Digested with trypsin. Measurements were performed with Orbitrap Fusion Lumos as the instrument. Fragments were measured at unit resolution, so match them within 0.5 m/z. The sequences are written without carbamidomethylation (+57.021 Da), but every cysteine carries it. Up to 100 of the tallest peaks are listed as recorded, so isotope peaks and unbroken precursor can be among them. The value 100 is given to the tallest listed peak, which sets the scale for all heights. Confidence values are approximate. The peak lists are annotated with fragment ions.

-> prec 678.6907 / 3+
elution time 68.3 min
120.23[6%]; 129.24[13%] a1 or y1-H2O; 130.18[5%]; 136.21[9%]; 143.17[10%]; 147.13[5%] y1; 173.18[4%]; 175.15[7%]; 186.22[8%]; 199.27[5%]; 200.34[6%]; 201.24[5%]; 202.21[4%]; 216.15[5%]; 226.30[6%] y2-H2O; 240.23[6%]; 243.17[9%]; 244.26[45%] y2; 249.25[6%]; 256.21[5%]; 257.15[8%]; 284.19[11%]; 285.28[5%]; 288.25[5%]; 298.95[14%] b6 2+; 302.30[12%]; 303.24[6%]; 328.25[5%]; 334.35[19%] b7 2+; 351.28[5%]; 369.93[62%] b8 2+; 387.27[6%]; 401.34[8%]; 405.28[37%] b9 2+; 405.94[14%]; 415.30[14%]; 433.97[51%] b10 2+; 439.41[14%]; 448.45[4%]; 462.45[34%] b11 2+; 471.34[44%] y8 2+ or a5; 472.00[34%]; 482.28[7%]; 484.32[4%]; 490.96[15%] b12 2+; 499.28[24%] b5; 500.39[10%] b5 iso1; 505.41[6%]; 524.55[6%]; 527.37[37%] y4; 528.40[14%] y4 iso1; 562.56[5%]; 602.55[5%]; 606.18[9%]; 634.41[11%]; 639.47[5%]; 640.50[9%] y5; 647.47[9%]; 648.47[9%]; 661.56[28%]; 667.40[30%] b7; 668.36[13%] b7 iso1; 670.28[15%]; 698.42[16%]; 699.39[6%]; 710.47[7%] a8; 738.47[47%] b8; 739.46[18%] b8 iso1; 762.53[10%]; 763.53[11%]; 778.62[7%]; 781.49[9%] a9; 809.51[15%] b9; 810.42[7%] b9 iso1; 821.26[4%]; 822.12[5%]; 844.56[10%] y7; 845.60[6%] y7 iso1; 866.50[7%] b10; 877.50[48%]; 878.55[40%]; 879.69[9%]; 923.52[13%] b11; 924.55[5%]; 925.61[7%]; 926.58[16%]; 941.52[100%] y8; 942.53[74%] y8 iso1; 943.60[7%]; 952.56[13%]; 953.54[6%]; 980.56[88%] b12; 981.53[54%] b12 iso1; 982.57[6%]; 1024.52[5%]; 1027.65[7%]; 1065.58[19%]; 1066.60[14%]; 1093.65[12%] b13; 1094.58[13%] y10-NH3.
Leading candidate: RAEAAPAAAGGGIPGM[Oxidation]LPWPK, firm
Precursor error: -0.7 ppm
Intensity explained: 60%
Cleavages seen: 14 of 20
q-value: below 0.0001
Observed mass: 2033.050 Da
Order not fixed by the main ion series: R1-A5, G15-M16, P18-W19